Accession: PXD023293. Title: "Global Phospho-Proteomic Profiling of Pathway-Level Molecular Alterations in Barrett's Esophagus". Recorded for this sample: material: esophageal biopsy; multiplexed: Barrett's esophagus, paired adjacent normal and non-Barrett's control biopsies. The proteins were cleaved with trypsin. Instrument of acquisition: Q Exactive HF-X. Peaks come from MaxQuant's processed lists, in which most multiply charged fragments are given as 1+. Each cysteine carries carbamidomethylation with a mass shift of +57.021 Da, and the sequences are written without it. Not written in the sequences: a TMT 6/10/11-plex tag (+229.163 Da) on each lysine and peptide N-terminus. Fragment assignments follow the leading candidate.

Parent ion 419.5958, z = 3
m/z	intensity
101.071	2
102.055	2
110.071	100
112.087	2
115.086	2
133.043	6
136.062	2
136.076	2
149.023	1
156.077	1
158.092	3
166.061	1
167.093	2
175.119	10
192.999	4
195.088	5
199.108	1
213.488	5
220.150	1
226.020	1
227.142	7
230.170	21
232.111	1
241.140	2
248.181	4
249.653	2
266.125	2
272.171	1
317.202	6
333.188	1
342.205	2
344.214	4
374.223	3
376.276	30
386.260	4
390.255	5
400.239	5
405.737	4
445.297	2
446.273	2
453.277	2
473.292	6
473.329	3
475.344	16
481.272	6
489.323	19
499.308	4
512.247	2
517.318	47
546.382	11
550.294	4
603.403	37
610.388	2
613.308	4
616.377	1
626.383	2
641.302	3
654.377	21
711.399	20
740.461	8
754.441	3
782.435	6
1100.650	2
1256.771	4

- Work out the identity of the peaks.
  376.28 y1, 475.34 y2, 546.38 y3, 603.40 y4, 740.46 y5, 317.20 b1, 517.32 b3, 654.38 b4, 711.40 b5, 782.44 b6, 400.24 b2-H2O, 499.31 b3-H2O, 390.26 a2, 489.32 a3, 626.38 a4, 754.44 a6, 1256.77 precursor, 167.09 internal HG-CO, 195.09 internal HG, 266.13 internal HGA, 110.07 immonium H, 230.17 intact tag

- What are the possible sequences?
  STVHGAVK
Posterior probability: 99%